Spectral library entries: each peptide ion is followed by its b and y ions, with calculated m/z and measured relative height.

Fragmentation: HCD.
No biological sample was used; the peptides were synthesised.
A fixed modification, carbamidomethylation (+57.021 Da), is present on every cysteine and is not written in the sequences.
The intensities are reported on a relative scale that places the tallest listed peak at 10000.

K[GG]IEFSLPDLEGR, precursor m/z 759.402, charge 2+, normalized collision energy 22
[
175.119 | 300 [y1];
232.140 | 1100 [y2];
356.229 | 4800 [b2];
361.183 | 700 [y3];
474.267 | 900 [y4];
485.272 | 3301 [b3];
632.340 | 2100 [b4];
686.347 | 8701 [y6];
719.372 | 1400 [b5];
799.431 | 2200 [y7];
832.456 | 5298 [b6];
886.463 | 3799 [y8];
1033.531 | 4900 [y9];
1044.536 | 600 [b8];
1157.620 | 600 [b9];
1162.574 | 10000 [y10];
1275.658 | 600 [y11];
1286.663 | 800 [b10]
]

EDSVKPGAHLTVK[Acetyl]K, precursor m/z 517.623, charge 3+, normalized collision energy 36
[
147.113 | 2600 [y1];
159.113 | 1801 [y2²⁺];
245.077 | 1899 [b2];
317.218 | 9399 [y2];
332.109 | 1500 [b3];
384.242 | 2300 [y6²⁺];
416.287 | 2100 [y3];
419.761 | 500 [y7²⁺];
431.177 | 300 [b4];
448.272 | 1700 [y8²⁺];
461.225 | 1000 [b9²⁺];
496.798 | 10000 [y9²⁺];
517.334 | 7202 [y4];
560.846 | 4099 [y10²⁺];
568.291 | 500 [b11²⁺];
610.380 | 200 [y11²⁺];
630.419 | 5400 [y5];
653.896 | 500 [y12²⁺];
711.409 | 500 [y13²⁺];
784.384 | 800 [b8];
838.515 | 300 [y7];
895.536 | 1100 [y8];
921.442 | 400 [b9];
992.589 | 5698 [y9]
]

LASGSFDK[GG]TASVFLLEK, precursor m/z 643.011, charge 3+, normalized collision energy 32
[
147.113 | 2500 [y1];
185.128 | 9502 [b2];
272.160 | 1200 [b3];
276.155 | 3799 [y2];
389.239 | 7002 [y3];
502.324 | 4800 [y4];
625.361 | 1801 [y10²⁺];
649.392 | 8101 [y5];
678.309 | 700 [b7];
682.875 | 700 [y11²⁺];
748.460 | 2600 [y6];
756.409 | 1300 [y12²⁺];
799.925 | 1000 [y13²⁺];
828.436 | 700 [y14²⁺];
835.492 | 10000 [y7];
871.952 | 4299 [y15²⁺];
906.529 | 7998 [y8];
920.447 | 600 [b8];
1007.577 | 8101 [y9];
1249.715 | 1300 [y10];
1364.742 | 1801 [y11]
]

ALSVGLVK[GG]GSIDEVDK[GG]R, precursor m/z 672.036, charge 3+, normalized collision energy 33
[
175.119 | 1600 [y1];
185.128 | 4299 [b2];
272.160 | 2400 [b3];
417.257 | 5400 [y2];
532.284 | 2100 [y3];
631.352 | 2100 [y4];
687.852 | 2800 [y10²⁺];
737.386 | 2400 [y11²⁺];
760.395 | 2300 [y5];
793.928 | 1000 [y12²⁺];
822.439 | 2900 [y13²⁺];
871.973 | 1200 [y14²⁺];
875.422 | 5200 [y6];
915.489 | 1300 [y15²⁺];
988.506 | 1300 [y7];
1075.538 | 1899 [y8];
1132.559 | 10000 [y9];
1374.697 | 2800 [y10];
1473.766 | 700 [y11]
]

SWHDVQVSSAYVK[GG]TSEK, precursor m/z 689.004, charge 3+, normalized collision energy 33
[
147.113 | 4399 [y1];
274.119 | 900 [b2];
377.169 | 2800 [b6²⁺];
411.178 | 2100 [b3];
426.704 | 1100 [b7²⁺];
464.235 | 1300 [y4];
470.220 | 1500 [b8²⁺];
526.204 | 3999 [b4];
607.307 | 1200 [y10²⁺];
625.273 | 6201 [b5];
706.373 | 5298 [y5];
753.331 | 10000 [b6];
805.441 | 4700 [y6];
852.400 | 5200 [b7];
968.505 | 3899 [y7];
1026.464 | 1200 [b9];
1039.542 | 1600 [y8];
1097.501 | 1200 [b10];
1126.574 | 2300 [y9];
1213.606 | 1700 [y10]
]

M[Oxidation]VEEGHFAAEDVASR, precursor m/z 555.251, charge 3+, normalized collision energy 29
[
175.119 | 900 [y1];
247.111 | 2200 [b2];
262.151 | 1200 [y2];
333.188 | 3799 [y3];
350.142 | 1200 [b6²⁺];
376.154 | 800 [b3];
423.676 | 800 [b7²⁺];
432.257 | 4500 [y4];
459.195 | 800 [b8²⁺];
494.713 | 600 [b9²⁺];
547.283 | 4700 [y5];
551.767 | 1899 [y10²⁺];
559.235 | 200 [b10²⁺];
562.218 | 1200 [b5];
580.278 | 1801 [y11²⁺];
644.799 | 2000 [y12²⁺];
676.326 | 4399 [y6];
699.277 | 1300 [b6];
709.321 | 7900 [y13²⁺];
747.363 | 9199 [y7];
758.855 | 2600 [y14²⁺];
818.400 | 10000 [y8];
917.382 | 200 [b8];
965.469 | 6401 [y9];
988.419 | 200 [b9];
1159.549 | 300 [y11]
]

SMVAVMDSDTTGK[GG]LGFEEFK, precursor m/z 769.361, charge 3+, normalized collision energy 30
[
147.113 | 1801 [y1];
219.080 | 10000 [b2];
294.181 | 2600 [y2];
318.148 | 4900 [b3];
389.185 | 3000 [b4];
423.224 | 900 [y3];
488.254 | 400 [b5];
552.266 | 1200 [y4];
556.293 | 300 [y8²⁺];
699.335 | 1500 [y5];
743.365 | 600 [y12²⁺];
756.356 | 5200 [y6];
786.881 | 1300 [y13²⁺];
844.394 | 1000 [y14²⁺];
869.440 | 4299 [y7];
909.914 | 1899 [y15²⁺];
959.449 | 1600 [y16²⁺];
994.967 | 1300 [y17²⁺];
1044.501 | 800 [y18²⁺];
1111.578 | 800 [y8];
1168.600 | 2400 [y9];
1269.647 | 1400 [y10];
1370.695 | 1200 [y11];
1485.722 | 400 [y12];
1687.781 | 500 [y14]
]